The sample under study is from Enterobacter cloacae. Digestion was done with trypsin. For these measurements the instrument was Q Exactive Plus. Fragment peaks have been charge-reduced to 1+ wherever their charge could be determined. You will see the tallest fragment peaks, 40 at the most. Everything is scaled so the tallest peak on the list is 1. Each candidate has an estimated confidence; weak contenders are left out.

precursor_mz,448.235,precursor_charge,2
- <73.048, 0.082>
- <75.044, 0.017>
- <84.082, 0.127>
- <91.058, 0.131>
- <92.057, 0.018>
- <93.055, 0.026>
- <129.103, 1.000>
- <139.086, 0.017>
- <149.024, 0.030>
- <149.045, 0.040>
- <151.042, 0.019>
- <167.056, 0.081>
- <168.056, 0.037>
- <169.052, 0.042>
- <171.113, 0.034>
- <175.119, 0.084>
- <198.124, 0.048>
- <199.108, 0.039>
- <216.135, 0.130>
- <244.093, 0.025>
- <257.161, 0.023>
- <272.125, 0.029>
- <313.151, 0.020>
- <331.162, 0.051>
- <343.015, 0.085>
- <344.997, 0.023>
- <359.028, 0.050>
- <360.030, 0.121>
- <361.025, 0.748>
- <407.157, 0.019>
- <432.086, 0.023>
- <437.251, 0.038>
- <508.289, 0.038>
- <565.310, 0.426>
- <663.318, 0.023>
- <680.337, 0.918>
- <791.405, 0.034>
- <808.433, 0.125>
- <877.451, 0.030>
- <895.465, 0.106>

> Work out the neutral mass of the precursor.
Taking the proton mass 1.00728 off the m/z and then multiplying by 2 gives 894.455 Da.

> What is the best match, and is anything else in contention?
SKDGAYVR [99%]

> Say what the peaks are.
84.08: imm(K-NH3), 175.12: y1, 198.12: b2-H2O, 199.11: b2-NH3, 216.14: b2, 244.09: internal-DGA, 257.16: y2-NH3, 313.15: b3-H2O, 331.16: b3, 407.16: internal-DGAY, 437.25: y3, 508.29: y4, 565.31: y5, 680.34: y6, 791.41: y7-NH3, 808.43: y7, 895.47: precursor

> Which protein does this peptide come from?
Pyruvate dehydrogenase E1 component (aceE, A0A330GE00), residues 328 to 335.